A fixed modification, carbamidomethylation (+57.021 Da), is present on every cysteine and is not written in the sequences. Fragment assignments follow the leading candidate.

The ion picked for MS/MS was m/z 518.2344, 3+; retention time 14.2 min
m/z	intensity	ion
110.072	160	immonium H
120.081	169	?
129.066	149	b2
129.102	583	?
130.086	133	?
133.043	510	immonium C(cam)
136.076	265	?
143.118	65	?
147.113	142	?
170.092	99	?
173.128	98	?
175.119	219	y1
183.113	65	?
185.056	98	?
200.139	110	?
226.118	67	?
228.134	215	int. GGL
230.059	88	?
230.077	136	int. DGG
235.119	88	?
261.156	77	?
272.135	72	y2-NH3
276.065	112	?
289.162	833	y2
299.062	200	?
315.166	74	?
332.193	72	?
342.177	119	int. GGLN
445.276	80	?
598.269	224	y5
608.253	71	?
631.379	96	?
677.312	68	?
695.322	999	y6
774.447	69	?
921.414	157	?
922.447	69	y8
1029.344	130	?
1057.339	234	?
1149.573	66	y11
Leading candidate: GACDGGLNIPHGN(deam)NR
Chance of being right: 98%
Next best: none
Formula: C61H97N23O23S; Precursor error: -2.2 ppm; Bond coverage: 7 of 14; Protein match: 60S ribosomal protein L5, putative (PF3D7_1424100, Q8ILL3); Location: 167-181; Organism: Plasmodium falciparum; Residues the ladder does not order: G1-A2, C3-D4, G5-L7, N8-I9, H11-N13

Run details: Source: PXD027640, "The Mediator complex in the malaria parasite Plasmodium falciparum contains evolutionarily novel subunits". The biological source of the sample is Plasmodium falciparum 3D7. The sample: strain: 3D7; genotype: PfMed31 HA-tagged; treatment: bait: PfMed31-HA. Digestion: trypsin. The mass spectrometer used for acquisition was Q Exactive.